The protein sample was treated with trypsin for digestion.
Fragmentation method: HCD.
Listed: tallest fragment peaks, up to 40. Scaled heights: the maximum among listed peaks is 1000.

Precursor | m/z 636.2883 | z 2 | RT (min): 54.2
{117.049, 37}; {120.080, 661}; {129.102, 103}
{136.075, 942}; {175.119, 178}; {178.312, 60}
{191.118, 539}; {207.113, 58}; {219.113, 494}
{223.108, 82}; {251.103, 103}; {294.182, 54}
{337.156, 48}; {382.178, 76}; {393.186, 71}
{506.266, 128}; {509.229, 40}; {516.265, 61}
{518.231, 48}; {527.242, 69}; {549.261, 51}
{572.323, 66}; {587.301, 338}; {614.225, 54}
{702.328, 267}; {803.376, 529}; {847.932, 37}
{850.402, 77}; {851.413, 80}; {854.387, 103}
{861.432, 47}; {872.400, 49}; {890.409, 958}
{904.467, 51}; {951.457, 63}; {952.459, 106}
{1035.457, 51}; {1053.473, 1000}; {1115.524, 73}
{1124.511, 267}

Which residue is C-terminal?
Residue: arginine (R).

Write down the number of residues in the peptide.
Peptide length = 10 residues.

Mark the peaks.
175.119: y1 +R; 516.265: y3 +C[Nethylmaleimide]I; 587.301: y4 +A; 702.328: y5 +D; 803.376: y6 +T; 890.409: y7 +S; 1053.473: y8 +Y; 527.242: y8²⁺; 1124.511: y9 +A; 219.113: b2 +FA; 382.178: b3 +Y; 393.186: y6-H2O²⁺; 872.400: y7-H2O; 1035.457: y8-H2O; 518.231: y8-H2O²⁺; 191.118: a2; 223.108: int. YS-CO; 251.103: int. YS; 120.080: Imm-F; 136.075: Imm-Y

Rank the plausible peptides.
FAYSTDAC[Nethylmaleimide]IR, 0.99